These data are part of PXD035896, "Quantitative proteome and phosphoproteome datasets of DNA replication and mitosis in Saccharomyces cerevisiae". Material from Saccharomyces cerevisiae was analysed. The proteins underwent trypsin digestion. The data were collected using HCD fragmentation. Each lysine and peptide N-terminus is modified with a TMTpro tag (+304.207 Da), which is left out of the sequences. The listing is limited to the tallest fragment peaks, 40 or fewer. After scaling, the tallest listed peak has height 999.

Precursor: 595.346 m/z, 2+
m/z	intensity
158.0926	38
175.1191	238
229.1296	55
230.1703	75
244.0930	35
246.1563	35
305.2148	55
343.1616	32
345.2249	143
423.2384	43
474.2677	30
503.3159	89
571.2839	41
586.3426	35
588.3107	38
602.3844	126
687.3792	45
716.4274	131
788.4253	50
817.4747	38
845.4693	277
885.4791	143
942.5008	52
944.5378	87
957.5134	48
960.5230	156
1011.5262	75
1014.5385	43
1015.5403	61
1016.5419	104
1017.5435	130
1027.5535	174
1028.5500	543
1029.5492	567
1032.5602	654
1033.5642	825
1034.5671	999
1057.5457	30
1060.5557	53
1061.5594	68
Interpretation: PTVNEVAR, 0.99
Explained intensity: 24%; Cleavages seen: 7 of 7; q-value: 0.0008; Protein: Cytochrome c oxidase subunit 4, mitochondrial (COX4, P04037); Location: 126-133; Neutral mass: 1188.677 Da
Peak identities: y1-17 158.0926 | y1 175.1191 | y2-17 229.1296 | y2 246.1563 | intact tag 305.2148 | internal VNE 343.1616 | y3 345.2249 | y4 474.2677 | b2 503.3159 | y5-17 571.2839 | p-18^2+ 586.3426 | y5 588.3107 | b3 602.3844 | y6 687.3792 | b4 716.4274 | y7 788.4253 | a5 817.4747 | b5 845.4693 | b6 944.5378